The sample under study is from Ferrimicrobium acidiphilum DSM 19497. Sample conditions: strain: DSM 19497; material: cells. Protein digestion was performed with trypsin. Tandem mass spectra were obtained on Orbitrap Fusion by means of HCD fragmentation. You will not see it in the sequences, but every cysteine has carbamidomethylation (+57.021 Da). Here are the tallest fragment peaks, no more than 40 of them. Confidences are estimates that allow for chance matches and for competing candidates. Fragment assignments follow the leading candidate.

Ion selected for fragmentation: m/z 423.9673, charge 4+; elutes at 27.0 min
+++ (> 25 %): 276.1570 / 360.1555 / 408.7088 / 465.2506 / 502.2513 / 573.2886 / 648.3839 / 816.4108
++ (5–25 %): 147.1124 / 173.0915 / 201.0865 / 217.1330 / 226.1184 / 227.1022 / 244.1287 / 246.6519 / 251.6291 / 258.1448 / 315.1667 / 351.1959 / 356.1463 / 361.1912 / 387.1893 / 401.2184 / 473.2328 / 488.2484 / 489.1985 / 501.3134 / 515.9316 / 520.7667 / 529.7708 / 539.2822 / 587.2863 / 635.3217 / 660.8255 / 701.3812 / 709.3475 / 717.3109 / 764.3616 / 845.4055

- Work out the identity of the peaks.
  y1 = 147.11 | internal PE = 227.10 | internal DK = 244.13 | y4²⁺ = 251.63 | y2-H2O = 258.14 | y2 = 276.16 | internal DKA = 315.17 | y6²⁺ = 351.20 | internal PEE = 356.15 | internal PFD = 360.16 | y3-H2O = 387.19 | y7²⁺ = 408.71 | y8²⁺ = 465.25 | internal KPFD = 488.25 | internal PFDQ[+0.9840] = 489.20 | y4 = 502.25 | y13³⁺ = 515.93 | y9-H2O²⁺ = 520.77 | y9²⁺ = 529.77 | y5 = 573.29 | y10²⁺ = 587.29 | b5 = 635.32 | y11²⁺ = 660.83 | y6 = 701.38 | b12²⁺ = 709.35 | internal PFDQ[+0.9840]ID = 717.31 | b6 = 764.36 | y7 = 816.41

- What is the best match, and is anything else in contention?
  FKPFDQ[+0.9840]IDKAPEEK (high, 99%)

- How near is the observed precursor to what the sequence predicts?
  Theoretical m/z = 423.9674, thus error = -0.3 ppm.

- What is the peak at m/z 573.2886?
  For m/z 573.2886, the assignment is y5: the last 5 residues (APEEK), charge 1+.